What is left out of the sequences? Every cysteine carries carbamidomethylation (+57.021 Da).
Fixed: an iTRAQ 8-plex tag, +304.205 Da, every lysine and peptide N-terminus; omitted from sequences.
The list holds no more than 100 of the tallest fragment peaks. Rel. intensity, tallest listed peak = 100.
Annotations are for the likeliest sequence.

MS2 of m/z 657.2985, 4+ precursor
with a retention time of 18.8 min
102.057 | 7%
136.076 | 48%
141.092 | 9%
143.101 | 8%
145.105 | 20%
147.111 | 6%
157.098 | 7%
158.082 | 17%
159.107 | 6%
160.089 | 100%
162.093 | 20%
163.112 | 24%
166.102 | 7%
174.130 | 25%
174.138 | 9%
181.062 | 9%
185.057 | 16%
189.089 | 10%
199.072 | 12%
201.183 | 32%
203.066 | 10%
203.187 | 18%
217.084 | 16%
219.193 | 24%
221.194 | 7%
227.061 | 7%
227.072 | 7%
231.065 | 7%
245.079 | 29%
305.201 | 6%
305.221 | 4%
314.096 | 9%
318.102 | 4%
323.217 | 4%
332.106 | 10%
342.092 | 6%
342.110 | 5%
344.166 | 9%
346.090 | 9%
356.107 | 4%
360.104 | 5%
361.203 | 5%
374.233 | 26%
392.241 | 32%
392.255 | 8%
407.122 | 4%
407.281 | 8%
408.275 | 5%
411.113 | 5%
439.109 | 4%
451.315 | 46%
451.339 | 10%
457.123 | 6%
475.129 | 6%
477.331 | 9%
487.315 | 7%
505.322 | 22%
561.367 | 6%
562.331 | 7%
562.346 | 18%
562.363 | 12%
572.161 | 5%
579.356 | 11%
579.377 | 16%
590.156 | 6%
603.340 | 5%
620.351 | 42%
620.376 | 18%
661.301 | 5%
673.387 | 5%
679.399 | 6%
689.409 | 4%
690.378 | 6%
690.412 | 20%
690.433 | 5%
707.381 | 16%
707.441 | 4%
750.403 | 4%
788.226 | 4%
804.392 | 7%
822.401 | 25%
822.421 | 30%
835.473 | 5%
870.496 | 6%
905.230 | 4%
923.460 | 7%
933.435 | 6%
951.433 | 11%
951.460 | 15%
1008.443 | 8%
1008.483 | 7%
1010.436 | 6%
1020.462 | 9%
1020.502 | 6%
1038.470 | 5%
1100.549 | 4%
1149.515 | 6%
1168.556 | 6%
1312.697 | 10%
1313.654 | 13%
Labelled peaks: 451.315 [y1], 579.377 [y2], 707.441 [y3], 870.496 [y4], 1100.549 [y6], 392.241 [b1], 505.322 [b2], 620.351 [b3], 707.381 [b4], 822.421 [b5], 951.460 [b6], 1038.470 [b7], 561.367 [y2-H2O], 562.346 [y2-NH3], 690.412 [y3-NH3], 487.315 [b2-H2O], 804.392 [b5-H2O], 933.435 [b6-H2O], 1020.462 [b7-H2O], 1149.515 [b8-H2O], 477.331 [a2], 923.460 [a6], 314.096 [int. SDE-H2O], 332.106 [int. SDE], 342.092 [int. DED-H2O], 360.104 [int. DED], 475.129 [int. DEDD], 136.076 [imm. Y]
Sequences that fit:
1) SLDSDESEDEDDDYQQK [99%]
Error: -0.5 ppm; Share of listed intensity explained: 34%; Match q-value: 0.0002; Source protein: 28 kDa heat- and acid-stable phosphoprotein (Pdap1, Q3UHX2); Organism: Mus musculus; Residues whose order the peaks leave open: E8-D11

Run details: The sample originates from Mus musculus. Conditions of this sample: material: cultured fibroblast cells; time: 24 h treatment; medium: DMEM with 10% fetal bovine serum; mixed in run: normal NIH-3T3 and Ras-transformed NIH-3T3 cells treated with vehicle (DMSO), geldanamycin, PU-H71 or pochoxime A. Cleavage enzyme: trypsin. The instrument in this experiment was TripleTOF 5600.